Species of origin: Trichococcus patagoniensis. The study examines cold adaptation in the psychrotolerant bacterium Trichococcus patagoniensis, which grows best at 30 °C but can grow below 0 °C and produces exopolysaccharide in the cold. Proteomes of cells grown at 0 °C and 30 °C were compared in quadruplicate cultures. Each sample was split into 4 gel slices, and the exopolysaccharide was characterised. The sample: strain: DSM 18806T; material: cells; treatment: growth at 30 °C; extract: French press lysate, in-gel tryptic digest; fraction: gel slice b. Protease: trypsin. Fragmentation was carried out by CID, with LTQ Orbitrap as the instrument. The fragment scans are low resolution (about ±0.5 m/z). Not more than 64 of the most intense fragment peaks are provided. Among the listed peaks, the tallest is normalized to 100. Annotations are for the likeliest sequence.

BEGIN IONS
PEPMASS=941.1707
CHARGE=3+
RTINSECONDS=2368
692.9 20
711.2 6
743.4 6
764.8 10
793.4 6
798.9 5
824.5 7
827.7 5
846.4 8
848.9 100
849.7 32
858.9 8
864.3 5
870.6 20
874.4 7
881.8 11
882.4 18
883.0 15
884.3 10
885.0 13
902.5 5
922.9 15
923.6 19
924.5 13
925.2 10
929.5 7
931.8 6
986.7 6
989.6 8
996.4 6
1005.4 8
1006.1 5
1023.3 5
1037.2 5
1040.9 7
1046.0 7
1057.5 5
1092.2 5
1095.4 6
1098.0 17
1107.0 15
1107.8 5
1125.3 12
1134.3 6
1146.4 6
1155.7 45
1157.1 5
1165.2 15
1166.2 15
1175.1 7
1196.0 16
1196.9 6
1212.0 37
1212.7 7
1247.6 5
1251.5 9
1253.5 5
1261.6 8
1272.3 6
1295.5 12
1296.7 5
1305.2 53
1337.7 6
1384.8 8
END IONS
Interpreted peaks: 1384.8 (y(12)); 692.9 (y(12)++); 848.9 (y(15)++); 884.3 (y(16)++); 1098.0 (y(20)++); 1155.7 (y(21)++); 1212.0 (y(22)++); 1261.6 (y(23)++); 1305.2 (y(24)++); 870.6 (y(24)+++); 1295.5 (b(24)++); 1166.2 (b(22)-H2O++)
Top candidate: VLSVLDNAELAPSQPKDSELEIIQGR (fairly high)
Modified residues: none
Molecular formula: C122H205N33O43
Precursor error: +1.2 ppm
Matched intensity: 44%
Cleavages seen: 9 of 25
Protein: ATP-binding cassette subfamily B protein (C8U37_10918, A0A2T5IK98)
Protein positions: 326-351
Species: Trichococcus patagoniensis
Order not shown by the fragments: V1-L2, N7-L10, P12-Q14, P15-Q24, G25-R26